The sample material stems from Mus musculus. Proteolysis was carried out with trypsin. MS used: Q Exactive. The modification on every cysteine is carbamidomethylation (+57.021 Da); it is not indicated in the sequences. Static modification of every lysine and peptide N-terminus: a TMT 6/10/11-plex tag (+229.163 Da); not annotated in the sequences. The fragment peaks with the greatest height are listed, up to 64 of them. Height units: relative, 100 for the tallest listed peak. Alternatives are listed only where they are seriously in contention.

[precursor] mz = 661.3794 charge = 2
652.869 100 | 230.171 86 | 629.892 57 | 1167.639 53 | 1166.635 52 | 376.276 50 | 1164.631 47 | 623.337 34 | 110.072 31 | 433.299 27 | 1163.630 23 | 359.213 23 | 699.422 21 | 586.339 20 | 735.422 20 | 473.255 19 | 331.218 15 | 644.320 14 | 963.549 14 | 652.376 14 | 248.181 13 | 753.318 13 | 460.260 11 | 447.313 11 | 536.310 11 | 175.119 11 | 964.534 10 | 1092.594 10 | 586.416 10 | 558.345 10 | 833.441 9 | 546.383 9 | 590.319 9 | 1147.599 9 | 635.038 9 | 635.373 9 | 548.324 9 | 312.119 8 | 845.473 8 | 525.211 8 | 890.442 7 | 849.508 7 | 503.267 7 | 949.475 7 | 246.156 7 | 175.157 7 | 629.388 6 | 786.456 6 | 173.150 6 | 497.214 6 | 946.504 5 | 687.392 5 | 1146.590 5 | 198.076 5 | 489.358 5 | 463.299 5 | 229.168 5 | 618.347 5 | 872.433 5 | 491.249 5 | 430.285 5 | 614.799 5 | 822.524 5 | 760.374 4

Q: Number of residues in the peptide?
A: 7 residues.

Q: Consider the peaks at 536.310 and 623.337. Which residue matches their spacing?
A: The peaks are 87.027 apart, matching serine (S) with residue mass 87.032.

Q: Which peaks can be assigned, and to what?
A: intact tag = 230.17 | a1 = 331.22 | b1 = 359.21 | y1 = 376.28 | b2 = 473.26 | y2 = 536.31 | a3 = 558.35 | b3 = 586.34 | y3 = 623.34 | p-H2O++ = 652.38 | p-NH3++ = 652.87 | b4 = 699.42 | b5 = 786.46 | y5 = 849.51 | y6 = 963.55

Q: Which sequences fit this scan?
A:
1. ENLLSCK | high, 99%

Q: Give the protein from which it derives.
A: Exocyst complex component 4 (Exoc4, O35382), residues 95 to 101.

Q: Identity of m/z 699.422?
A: The ion b4 gives the peak at m/z 699.422; it corresponds to the first 4 residues (ENLL), charge 1+.

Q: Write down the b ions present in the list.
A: b1, b2, b3, b4 and b5.